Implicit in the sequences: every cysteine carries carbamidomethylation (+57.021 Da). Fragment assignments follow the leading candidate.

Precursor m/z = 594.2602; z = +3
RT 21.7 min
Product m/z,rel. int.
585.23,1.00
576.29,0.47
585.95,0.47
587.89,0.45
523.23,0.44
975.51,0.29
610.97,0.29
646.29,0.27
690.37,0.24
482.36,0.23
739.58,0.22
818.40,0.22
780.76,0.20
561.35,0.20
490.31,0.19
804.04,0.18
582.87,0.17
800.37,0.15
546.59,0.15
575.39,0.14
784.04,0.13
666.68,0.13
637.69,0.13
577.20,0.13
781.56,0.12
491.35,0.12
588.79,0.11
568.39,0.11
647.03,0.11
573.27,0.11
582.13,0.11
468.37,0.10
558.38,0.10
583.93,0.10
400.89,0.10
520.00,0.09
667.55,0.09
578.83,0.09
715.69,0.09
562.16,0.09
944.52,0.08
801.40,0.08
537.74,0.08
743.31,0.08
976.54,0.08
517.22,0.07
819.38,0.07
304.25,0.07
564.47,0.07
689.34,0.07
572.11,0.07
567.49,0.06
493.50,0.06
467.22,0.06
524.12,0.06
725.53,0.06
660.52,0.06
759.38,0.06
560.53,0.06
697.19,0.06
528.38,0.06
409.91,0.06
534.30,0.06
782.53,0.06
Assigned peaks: [(304.25, "y(2) +ER"), (490.31, "y(3) +W"), (561.35, "y(4) +A"), (690.37, "y(5) +E"), (818.40, "y(6) +Q"), (409.91, "y(6) 2+"), (520.00, "y(8) 2+ +GY"), (528.38, "b(4)"), (743.31, "b(6) +SQ"), (800.37, "b(7) +G"), (400.89, "b(7) 2+"), (546.59, "b(9) 2+ +YQ"), (610.97, "b(10) 2+ +E"), (646.29, "b(11) 2+ +A"), (739.58, "b(12) 2+ +W"), (804.04, "b(13) 2+ +E"), (482.36, "b(8) 2+ or y(7)-H2O 2+"), (562.16, "y(4) iso1"), (819.38, "y(6) iso1")]
Candidates, best first:
1. HENFSQGYQEAWER: 99%
Calculated mass: 1779.7601 Da; Residues whose order the peaks leave open: H1-F4, S5-Q6

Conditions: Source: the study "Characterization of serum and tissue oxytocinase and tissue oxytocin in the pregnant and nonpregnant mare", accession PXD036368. The sample originates from Equus caballus. The study characterizes oxytocinase (LNPEP) and oxytocin (OXT) in mares across reproductive states and tissues. For LC-MS/MS, SDS-PAGE gel bands at the expected molecular weights of LNPEP (about 115-150 kDa) and OXT (about 10-17 kDa) were excised from equine tissue extracts to confirm protein identity. The protein sample was treated with trypsin for digestion. Spectrometer: Orbitrap Fusion. MS2 resolution: low (0.5 m/z tolerance).